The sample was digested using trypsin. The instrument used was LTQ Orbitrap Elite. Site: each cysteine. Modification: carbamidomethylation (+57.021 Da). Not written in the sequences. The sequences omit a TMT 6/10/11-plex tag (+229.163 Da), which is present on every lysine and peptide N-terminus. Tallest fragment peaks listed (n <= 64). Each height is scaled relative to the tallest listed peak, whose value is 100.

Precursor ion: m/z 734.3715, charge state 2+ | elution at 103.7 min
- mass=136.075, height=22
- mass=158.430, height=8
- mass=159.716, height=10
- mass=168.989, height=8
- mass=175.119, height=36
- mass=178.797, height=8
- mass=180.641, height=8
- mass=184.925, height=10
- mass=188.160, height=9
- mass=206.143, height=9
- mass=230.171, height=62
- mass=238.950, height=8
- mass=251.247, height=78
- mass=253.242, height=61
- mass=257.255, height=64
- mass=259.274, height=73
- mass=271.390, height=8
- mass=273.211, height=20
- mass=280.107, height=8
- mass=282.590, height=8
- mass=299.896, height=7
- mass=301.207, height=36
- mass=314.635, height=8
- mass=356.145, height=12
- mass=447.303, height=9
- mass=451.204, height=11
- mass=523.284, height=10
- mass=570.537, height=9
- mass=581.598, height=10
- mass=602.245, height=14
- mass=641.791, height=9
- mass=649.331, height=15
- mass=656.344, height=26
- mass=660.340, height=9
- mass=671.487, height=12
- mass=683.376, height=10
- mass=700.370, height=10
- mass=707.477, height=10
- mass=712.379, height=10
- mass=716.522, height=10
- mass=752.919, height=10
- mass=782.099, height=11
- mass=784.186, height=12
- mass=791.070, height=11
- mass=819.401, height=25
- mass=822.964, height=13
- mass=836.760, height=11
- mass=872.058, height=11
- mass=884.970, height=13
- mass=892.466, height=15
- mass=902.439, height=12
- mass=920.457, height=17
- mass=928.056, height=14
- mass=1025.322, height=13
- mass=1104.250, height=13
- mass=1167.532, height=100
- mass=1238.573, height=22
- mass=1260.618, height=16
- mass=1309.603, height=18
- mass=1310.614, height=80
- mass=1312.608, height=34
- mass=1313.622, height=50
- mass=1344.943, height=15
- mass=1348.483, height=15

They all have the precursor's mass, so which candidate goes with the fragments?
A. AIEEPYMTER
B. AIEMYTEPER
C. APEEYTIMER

Best fit: C

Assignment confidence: 95%
Marked peaks: immonium Y at 136.08; y1 at 175.12; tag ion at 230.17; a1 at 273.21; b1 at 301.21; internal PEE at 356.15; y5 at 649.33; b4 at 656.34; b5 at 819.40; b6-H2O at 902.44; b6 at 920.46; y9 at 1167.53